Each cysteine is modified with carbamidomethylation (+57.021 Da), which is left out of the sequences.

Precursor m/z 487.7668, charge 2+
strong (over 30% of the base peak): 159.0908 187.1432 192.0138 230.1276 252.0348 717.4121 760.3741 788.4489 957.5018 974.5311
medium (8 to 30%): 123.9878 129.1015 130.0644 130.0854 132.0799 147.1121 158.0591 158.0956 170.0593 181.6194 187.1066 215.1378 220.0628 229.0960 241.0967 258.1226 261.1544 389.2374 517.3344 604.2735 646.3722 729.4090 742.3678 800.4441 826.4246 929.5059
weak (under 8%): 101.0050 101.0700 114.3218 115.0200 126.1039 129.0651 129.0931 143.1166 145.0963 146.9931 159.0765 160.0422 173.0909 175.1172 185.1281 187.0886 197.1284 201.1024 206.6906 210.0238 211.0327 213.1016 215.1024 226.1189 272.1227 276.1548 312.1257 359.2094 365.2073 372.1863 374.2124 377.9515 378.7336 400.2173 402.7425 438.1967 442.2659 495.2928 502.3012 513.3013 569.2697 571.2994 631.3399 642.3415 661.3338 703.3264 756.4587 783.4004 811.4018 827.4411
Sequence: WAAEKLEK (0.99)
Modifications: none
Calculated monoisotopic mass: 973.5233 Da
Mass error: -4.3 ppm
Matched intensity: 35%
Cleavages seen: 7 of 7
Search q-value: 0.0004
Protein: Periphilin-1 (PPHLN1, Q8NEY8)
Taxon: Homo sapiens
Precursor neutral mass: 973.519 Da
Matched peaks: y(1)-H2O (129.1015) | y(1)-NH3 (130.0854) | y(1) (147.1121) | imm. W (159.0908) | a(2) (230.1276) | b(2) (258.1226) | internal-AAE (272.1227) | y(2) (276.1548) | y(6)²⁺ (359.2094) | y(3) (389.2374) | internal-AAEK (400.2173) | internal-AEKL (442.2659) | y(4) (517.3344) | b(5)-NH3 (569.2697) | y(5) (646.3722) | y(6) (717.4121) | y(7) (788.4489) | b(7)-NH3 (811.4018) | p (974.5311)

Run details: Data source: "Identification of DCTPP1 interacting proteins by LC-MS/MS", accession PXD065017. Origin (species): Homo sapiens. Sample conditions: strain: HTR-8/SVneo; material: cell lysate; treatment: anti-HA immunoprecipitation; extract: anti-HA immunoprecipitate, in-gel tryptic digest. Proteins were digested with trypsin. Instrument used: Orbitrap Eclipse. Where isotope peaks gave a fragment's charge, it was converted to its singly charged m/z.